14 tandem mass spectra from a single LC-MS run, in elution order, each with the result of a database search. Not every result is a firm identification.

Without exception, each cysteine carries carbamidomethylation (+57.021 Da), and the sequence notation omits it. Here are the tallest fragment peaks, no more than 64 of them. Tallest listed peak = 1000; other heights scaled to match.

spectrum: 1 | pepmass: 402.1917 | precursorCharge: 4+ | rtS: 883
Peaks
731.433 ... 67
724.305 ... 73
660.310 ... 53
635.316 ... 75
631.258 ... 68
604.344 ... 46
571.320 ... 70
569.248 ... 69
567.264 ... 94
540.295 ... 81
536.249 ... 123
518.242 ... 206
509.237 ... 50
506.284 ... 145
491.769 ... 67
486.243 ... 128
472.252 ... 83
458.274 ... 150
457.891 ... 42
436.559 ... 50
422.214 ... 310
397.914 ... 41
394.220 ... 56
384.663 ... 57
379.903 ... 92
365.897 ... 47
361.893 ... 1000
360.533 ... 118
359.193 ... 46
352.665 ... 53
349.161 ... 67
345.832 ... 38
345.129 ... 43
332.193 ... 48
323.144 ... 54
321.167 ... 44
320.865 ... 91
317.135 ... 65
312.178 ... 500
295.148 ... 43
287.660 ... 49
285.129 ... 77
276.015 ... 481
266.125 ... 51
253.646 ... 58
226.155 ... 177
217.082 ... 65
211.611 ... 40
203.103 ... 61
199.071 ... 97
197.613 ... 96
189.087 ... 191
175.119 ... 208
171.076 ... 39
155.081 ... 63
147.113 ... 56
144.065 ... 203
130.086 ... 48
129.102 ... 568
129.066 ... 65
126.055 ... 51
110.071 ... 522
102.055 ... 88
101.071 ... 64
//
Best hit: DTEPKPGLHGM[+15.9949]DHR, very likely
Modified residues: oxidation on M11 | Chemical formula: C66H104N22O23S | Mass error: +0.7 ppm | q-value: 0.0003 | Taxon: Mus musculus
Fragment assignments:
175.119  y1
312.178  y2
631.258  y5
384.663  y6^2
518.242  y9^2
345.832  y9^3
217.082  b2
295.148  y2-NH3
567.264  y5-CH4SO
352.665  y6-CH4SO^2
486.243  y9-CH4SO^2
509.237  y9-H2O^2
199.071  b2-H2O
189.087  a2
102.055  Imm-E
110.071  Imm-H

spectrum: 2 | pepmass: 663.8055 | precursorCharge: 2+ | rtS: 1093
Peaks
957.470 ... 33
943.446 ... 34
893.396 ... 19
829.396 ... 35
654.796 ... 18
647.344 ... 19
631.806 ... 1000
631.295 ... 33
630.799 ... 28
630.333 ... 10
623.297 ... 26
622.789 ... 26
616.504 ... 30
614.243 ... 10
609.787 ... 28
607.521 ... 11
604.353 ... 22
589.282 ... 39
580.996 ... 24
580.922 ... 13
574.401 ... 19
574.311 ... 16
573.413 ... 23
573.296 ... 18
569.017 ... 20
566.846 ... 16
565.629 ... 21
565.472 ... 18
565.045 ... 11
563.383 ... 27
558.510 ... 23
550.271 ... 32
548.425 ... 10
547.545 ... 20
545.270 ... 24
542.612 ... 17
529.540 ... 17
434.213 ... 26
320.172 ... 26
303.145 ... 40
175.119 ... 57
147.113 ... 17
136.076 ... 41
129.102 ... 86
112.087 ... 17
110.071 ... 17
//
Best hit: YRNPVSQCM[+15.9949]R, very likely
Modified residues: oxidation on M9 | Chemical formula: C53H87N19O17S2 | Mass error: -0.3 ppm | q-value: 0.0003 | Taxon: Mus musculus
Fragment assignments:
175.119  y1
893.396  y7
320.172  b2
434.213  b3
630.333  b5
829.396  y7-CH4SO
943.446  y8-CH4SO
303.145  b2-NH3
631.806  prec-CH4SO^2
654.796  prec-H2O^2
112.087  Imm-R-NH3
136.076  Imm-Y

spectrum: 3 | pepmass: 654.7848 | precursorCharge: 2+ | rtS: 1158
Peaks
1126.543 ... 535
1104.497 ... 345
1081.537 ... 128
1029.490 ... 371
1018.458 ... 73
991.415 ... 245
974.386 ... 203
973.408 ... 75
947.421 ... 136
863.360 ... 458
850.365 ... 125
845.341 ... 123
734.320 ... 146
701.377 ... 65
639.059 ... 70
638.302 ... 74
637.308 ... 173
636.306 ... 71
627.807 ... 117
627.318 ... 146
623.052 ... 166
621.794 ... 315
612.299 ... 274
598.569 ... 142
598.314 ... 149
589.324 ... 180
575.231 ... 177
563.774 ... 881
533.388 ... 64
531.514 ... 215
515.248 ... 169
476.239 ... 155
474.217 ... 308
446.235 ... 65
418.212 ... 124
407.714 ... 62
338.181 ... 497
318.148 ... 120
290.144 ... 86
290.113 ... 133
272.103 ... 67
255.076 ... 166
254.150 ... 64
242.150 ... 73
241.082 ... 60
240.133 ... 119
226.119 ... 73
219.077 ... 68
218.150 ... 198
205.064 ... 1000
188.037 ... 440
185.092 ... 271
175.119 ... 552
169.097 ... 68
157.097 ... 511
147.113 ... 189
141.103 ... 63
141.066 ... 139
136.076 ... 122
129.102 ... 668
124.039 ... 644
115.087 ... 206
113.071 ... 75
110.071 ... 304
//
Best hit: GM[+15.9949]LQEEEEEAK, near certain
Modified residues: oxidation on M2 | Chemical formula: C52H85N13O24S | Mass error: -0.0 ppm | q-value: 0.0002 | Taxon: Mus musculus
Fragment assignments:
147.113  y1
218.150  y2
476.239  y4
734.320  y6
863.360  y7
991.415  y8
1104.497  y9
205.064  b2
318.148  b3
129.102  y1-H2O
973.408  y8-H2O
974.386  y8-NH3
141.066  b2-CH4SO
254.150  b3-CH4SO

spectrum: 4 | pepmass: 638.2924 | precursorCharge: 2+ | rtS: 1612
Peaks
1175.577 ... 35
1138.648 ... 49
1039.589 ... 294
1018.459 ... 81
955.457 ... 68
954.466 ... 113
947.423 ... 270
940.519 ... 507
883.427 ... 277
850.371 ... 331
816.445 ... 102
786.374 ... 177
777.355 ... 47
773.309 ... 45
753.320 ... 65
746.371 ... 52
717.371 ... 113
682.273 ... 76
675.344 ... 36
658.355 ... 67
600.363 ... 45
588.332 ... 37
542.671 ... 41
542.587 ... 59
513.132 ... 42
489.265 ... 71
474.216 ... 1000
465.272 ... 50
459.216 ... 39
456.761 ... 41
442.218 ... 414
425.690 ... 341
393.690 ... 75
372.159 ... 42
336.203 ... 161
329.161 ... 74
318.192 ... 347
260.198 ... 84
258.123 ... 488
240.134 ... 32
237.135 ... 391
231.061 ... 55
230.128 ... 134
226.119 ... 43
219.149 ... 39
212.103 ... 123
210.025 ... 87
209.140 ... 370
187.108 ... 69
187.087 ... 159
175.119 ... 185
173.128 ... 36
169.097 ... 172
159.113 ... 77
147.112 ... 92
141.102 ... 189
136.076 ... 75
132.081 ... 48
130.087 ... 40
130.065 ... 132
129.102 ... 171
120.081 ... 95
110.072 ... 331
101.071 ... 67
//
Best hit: AWAPPASSM[+15.9949]ADR, near certain
Modified residues: oxidation on M9 | Chemical formula: C54H82N16O18S | Mass error: -0.9 ppm | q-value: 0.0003 | Taxon: Mus musculus
Fragment assignments:
175.119  y1
753.320  y7
850.371  y8
425.690  y8^2
947.423  y9
474.216  y9^2
1018.459  y10
258.123  b2
329.161  b3
786.374  y8-CH4SO
393.690  y8-CH4SO^2
883.427  y9-CH4SO
442.218  y9-CH4SO^2
954.466  y10-CH4SO
230.128  a2

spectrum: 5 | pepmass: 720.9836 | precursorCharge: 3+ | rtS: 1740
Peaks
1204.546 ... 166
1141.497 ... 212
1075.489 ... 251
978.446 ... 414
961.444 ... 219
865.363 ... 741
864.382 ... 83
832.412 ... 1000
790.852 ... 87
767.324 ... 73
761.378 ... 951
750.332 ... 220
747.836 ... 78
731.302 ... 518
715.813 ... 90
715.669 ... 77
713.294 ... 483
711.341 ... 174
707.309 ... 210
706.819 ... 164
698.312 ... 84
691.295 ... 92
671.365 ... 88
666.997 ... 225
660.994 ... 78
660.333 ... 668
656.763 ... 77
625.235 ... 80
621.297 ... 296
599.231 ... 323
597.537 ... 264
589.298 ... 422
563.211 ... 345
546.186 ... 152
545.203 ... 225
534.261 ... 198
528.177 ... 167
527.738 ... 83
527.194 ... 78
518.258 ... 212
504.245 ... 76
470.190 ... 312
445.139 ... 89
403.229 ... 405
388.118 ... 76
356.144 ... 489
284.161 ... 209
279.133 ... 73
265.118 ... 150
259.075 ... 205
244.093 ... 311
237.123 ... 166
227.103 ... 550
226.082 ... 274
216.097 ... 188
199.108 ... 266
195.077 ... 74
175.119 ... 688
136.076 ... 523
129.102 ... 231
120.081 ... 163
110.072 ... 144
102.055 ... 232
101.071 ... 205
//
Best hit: QM[+15.9949]EGTPAPEENEATAADIDR, near certain
Modified residues: oxidation on M2 | Chemical formula: C86H137N25O38S | Mass error: +0.6 ppm | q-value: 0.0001 | Taxon: Mus musculus
Fragment assignments:
175.119  y1
403.229  y3
518.258  y4
589.298  y5
660.333  y6
761.378  y7
832.412  y8
961.444  y9
1075.489  y10
1204.546  y11
715.813  y13^2
563.211  b5
731.302  b7
706.819  y13-H2O^2
707.309  y13-NH3^2
790.852  y15-H2O^2
259.075  b2-NH3
388.118  b3-NH3
445.139  b4-NH3
545.203  b5-H2O
546.186  b5-NH3
713.294  b7-H2O
101.071  a1
199.108  int. TP
216.097  int. EN-CO
226.082  int. EN-H2O
227.103  int. PE
244.093  int. EN
356.144  int. PEE
470.190  int. PEEN
599.231  int. PEENE
102.055  Imm-E
Likely also present: LSTYLDESGSQSR (2+), giving y5 534.261, y6 621.297, y7 750.332, y8 865.363, y9 978.446

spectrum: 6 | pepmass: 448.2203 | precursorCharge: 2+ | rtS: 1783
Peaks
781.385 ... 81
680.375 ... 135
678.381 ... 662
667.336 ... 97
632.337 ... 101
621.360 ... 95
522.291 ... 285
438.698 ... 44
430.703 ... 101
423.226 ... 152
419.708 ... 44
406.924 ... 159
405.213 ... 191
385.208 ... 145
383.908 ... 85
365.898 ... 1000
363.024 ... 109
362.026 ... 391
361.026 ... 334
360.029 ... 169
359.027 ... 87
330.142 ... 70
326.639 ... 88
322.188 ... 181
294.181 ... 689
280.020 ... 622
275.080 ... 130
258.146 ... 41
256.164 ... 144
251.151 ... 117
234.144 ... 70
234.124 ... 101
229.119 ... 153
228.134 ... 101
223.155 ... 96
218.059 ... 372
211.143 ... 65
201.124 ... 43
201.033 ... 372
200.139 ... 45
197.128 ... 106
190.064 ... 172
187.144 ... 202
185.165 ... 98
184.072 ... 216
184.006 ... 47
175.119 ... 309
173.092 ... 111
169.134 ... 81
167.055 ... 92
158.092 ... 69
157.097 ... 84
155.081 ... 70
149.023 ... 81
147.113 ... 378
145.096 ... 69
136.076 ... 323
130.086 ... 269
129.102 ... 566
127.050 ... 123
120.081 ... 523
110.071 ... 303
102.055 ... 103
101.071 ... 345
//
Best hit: GCGVVEFK, near certain
Modified residues: only the fixed ones | Chemical formula: C39H62N10O12S | Mass error: -1.0 ppm | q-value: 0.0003 | Taxon: Mus musculus
Fragment assignments:
147.113  y1
294.181  y2
423.226  y3
522.291  y4
621.360  y5
678.381  y6
419.708  y7^2
218.059  b2
275.080  b3
129.102  y1-H2O
130.086  y1-NH3
405.213  y3-H2O
190.064  a2
256.164  int. GVV
385.208  int. GVVE
102.055  Imm-E
120.081  Imm-F

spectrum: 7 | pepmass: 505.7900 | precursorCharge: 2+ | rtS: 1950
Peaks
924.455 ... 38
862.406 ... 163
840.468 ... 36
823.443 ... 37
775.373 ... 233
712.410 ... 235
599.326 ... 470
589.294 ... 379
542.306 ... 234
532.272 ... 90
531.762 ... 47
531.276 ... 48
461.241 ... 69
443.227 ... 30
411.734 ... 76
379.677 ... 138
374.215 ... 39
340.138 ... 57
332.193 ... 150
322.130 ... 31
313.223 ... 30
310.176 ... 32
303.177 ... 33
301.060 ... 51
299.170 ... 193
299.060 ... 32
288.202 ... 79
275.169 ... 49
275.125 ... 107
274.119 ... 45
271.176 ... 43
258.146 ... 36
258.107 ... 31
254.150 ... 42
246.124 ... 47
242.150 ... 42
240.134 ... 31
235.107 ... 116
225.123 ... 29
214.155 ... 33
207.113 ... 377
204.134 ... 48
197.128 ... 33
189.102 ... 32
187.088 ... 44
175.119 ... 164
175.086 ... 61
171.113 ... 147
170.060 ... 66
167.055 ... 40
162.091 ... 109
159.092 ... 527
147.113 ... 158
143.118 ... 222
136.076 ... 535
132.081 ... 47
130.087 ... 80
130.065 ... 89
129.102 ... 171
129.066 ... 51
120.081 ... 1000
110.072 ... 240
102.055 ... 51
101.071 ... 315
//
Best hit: GLQLGPAAAGR, near certain
Modified residues: none | Chemical formula: C43H75N15O13 | Mass error: -1.4 ppm | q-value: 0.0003 | Taxon: Mus musculus
Fragment assignments:
175.119  y1
303.177  y3
374.215  y4
542.306  y6
599.326  y7
712.410  y8
840.468  y9
171.113  b2
299.170  b3
823.443  y9-NH3
143.118  a2
271.176  a3
240.134  int. PAA
101.071  Imm-Q

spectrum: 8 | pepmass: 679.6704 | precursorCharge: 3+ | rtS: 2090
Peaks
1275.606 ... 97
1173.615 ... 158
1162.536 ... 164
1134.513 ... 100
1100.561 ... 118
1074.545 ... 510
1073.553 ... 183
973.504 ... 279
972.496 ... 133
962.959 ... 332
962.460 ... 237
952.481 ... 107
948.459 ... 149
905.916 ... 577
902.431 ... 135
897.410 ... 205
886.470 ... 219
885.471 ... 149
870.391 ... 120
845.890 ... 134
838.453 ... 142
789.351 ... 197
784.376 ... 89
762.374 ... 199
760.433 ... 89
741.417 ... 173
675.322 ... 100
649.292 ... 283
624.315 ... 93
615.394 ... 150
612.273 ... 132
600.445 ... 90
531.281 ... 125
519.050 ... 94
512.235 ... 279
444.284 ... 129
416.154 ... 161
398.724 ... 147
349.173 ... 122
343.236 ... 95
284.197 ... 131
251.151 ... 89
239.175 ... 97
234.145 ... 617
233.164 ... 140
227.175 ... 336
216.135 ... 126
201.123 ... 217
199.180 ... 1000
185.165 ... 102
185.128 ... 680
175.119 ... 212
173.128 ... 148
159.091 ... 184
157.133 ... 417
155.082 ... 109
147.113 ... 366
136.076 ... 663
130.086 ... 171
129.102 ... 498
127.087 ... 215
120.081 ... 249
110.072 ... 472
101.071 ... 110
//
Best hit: ILAGDRPDNHWLHYDSK, near certain
Modified residues: none | Chemical formula: C91H133N27O27 | Mass error: +1.4 ppm | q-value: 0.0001 | Taxon: Mus musculus
Fragment assignments:
147.113  y1
234.145  y2
349.173  y3
512.235  y4
649.292  y5
762.374  y6
948.459  y7
784.376  y12^2
870.391  y14^2
905.916  y15^2
962.460  y16^2
227.175  b2
838.453  b8
952.481  b9
1275.606  b11
902.431  b15^2
129.102  y1-H2O
130.086  y1-NH3
216.135  y2-H2O
897.410  y15-NH3^2
199.180  a2
157.133  int. LA-CO
185.128  int. LA
251.151  int. LH
416.154  int. HYD
110.072  Imm-H
136.076  Imm-Y
159.091  Imm-W
962.959  y16^2 13C

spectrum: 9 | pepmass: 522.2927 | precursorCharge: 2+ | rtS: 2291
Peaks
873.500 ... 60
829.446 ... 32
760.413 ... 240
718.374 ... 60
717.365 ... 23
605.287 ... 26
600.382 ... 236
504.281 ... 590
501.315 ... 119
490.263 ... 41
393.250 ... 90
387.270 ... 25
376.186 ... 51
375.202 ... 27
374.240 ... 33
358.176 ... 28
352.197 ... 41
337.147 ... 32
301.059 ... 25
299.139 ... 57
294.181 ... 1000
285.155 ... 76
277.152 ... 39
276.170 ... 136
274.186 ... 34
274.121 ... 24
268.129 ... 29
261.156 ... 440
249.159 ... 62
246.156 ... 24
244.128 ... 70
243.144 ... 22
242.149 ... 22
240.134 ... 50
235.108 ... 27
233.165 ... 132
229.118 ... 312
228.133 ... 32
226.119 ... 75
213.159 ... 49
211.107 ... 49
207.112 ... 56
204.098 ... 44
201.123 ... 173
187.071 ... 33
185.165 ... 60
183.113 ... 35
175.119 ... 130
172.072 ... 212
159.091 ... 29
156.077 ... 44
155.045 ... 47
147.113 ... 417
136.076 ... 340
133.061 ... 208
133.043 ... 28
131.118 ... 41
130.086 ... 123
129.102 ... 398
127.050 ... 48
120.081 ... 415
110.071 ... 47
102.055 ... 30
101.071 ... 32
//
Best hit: unidentified

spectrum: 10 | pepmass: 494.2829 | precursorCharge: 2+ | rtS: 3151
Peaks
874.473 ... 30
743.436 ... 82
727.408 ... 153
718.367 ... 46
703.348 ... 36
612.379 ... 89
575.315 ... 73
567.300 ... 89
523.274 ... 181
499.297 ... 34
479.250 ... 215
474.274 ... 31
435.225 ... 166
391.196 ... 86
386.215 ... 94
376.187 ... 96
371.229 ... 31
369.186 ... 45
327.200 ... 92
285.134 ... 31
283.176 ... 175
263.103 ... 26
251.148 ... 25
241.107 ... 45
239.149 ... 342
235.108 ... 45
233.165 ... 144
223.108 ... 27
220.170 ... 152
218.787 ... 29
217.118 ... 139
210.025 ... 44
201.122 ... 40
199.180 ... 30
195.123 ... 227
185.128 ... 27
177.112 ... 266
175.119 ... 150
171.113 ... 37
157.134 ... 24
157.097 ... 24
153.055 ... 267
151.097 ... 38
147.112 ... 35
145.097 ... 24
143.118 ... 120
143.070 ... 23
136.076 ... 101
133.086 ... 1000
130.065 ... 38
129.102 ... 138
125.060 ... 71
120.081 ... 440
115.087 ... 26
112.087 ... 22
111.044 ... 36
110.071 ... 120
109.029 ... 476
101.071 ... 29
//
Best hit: IFDLLPNR, near certain
Modified residues: none | Chemical formula: C46H74N12O12 | Mass error: -3.7 ppm | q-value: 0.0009 | Taxon: Mus musculus
Fragment assignments:
175.119  y1
386.215  y3
499.297  y4
612.379  y5
727.408  y6
874.473  y7
376.187  b3
369.186  y3-NH3
233.165  a2
112.087  Imm-R-NH3
120.081  Imm-F

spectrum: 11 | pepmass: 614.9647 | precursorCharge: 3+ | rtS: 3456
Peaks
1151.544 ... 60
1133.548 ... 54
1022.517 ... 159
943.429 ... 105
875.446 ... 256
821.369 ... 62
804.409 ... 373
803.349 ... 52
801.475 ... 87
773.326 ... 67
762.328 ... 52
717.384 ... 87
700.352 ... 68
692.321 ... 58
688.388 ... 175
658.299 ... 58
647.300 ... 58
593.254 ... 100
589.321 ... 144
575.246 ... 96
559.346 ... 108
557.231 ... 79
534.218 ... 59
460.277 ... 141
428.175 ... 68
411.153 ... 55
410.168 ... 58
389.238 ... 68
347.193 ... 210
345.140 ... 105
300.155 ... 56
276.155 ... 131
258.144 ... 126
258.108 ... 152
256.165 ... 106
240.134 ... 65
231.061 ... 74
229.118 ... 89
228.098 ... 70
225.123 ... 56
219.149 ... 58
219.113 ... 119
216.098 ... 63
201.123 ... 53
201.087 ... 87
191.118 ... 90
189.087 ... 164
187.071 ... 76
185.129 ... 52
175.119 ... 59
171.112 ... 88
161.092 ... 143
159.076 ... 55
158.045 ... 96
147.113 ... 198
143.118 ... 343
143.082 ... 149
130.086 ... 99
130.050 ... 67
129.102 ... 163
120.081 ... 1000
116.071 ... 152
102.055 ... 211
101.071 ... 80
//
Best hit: none found

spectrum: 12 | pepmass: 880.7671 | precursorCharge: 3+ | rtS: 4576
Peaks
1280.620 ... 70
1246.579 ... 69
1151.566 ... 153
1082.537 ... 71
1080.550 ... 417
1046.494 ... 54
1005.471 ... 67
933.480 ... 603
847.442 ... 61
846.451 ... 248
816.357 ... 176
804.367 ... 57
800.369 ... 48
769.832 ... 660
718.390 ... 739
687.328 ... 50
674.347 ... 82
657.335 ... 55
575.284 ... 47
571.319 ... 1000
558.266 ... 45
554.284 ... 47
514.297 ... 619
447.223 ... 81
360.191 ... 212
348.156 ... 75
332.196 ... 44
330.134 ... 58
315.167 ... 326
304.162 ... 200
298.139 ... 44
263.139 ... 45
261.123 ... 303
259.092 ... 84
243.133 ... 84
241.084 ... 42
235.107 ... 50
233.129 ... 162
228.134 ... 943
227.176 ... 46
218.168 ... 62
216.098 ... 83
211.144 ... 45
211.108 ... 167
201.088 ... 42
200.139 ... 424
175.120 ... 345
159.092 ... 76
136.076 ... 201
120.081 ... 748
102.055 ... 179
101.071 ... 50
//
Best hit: unassigned

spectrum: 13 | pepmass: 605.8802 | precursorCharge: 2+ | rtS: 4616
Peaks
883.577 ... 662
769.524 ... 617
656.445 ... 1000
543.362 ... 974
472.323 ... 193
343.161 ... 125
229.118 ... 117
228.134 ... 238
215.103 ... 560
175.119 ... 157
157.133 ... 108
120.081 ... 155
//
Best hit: VDLNLIAALIR, near certain
Modified residues: none | Chemical formula: C55H99N15O15 | Mass error: +1.1 ppm | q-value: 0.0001 | Taxon: Mus musculus
Fragment assignments:
175.119  y1
472.323  y4
543.362  y5
656.445  y6
769.524  y7
883.577  y8
215.103  b2
228.134  int. LN
229.118  int. DL
343.161  int. DLN

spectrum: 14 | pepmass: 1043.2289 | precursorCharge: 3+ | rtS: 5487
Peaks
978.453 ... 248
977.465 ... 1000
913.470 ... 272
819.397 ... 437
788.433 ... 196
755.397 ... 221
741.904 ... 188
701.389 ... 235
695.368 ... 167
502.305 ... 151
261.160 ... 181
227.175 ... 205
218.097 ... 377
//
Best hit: ILFQAQSPIQQLDLITDLLGTPSLEAM[+15.9949]R, toss-up
Fragment assignments:
819.397  y7
977.465  y9
227.175  b2
502.305  b4
701.389  b6
788.433  b7
755.397  y7-CH4SO
913.470  y9-CH4SO
261.160  int. LF
695.368  int. PIQQLD

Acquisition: The sample comes from Mus musculus. Experimental condition: material: brain lysate; extract: RNA pulldown eluate (biotin elution). The peptides result from digestion with trypsin. Which instrument? Q Exactive HF.